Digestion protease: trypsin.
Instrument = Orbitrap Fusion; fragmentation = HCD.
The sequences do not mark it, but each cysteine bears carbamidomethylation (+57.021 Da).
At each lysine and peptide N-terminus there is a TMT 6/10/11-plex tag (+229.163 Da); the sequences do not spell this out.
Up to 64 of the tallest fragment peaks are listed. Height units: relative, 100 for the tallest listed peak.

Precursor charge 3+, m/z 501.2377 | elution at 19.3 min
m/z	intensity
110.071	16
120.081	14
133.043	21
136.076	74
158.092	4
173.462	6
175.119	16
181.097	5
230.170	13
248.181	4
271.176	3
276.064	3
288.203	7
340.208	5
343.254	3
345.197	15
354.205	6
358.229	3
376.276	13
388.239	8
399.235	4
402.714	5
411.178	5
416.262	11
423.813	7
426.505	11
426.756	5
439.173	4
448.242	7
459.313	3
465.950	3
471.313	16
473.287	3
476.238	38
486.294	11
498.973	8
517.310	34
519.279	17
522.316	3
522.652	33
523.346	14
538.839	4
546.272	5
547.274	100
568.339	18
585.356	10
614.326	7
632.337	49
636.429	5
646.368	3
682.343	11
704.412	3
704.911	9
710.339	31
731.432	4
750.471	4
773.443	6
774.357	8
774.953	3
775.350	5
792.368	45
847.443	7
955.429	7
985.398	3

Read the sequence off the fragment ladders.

The precursor appears at m/z 501.2377 with charge 3+; its neutral mass is 1500.691 Da.

Stepping through the y ions from the C-terminus, beginning from water plus a proton (19.018):
y1 175.119: +156.101 = R
y2 288.203: +113.084 = L/I
y3 416.262: +128.059 = Q
y4 517.310: +101.048 = T
y5 632.337: +115.027 = D
y6 792.368: +160.031 = C(+57.02)
y7 955.429: +163.061 = Y
From the last y ion to the intact peptide (MH+): 546.27 = maybe M + W, after taking off the terminal +229.16; order not shown

b ions, from the N-terminus, starting at a proton (1.007):
b1 345.197: +344.190 = D with the terminal +229.16
b2 476.238: +131.041 = M
b3 547.274: +71.036 = A
b4 710.339: +163.065 = Y
b6 985.398: +275.059 = maybe C(+57.02) + D; order not shown

Matched to DMAYCDTQLR, 1500.690 Da calc. Caveat: nothing in these steps tells L from I.

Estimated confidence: high
Identified fragments: 175.12 y1 +R, 288.20 y2 +L, 416.26 y3 +Q, 517.31 y4 +T, 632.34 y5 +D, 792.37 y6 +C, 955.43 y7 +Y, 345.20 b1 +D, 476.24 b2 +M, 547.27 b3 +A, 710.34 b4 +Y, 985.40 b6 +CD, 158.09 y1-NH3, 271.18 y2-NH3, 399.24 y3-NH3, 614.33 y5-H2O, 774.36 y6-H2O, 448.24 a2, 519.28 a3, 682.34 a4, 276.06 CD internal, 133.04 immonium C(cam), 136.08 immonium Y, 230.17 intact tag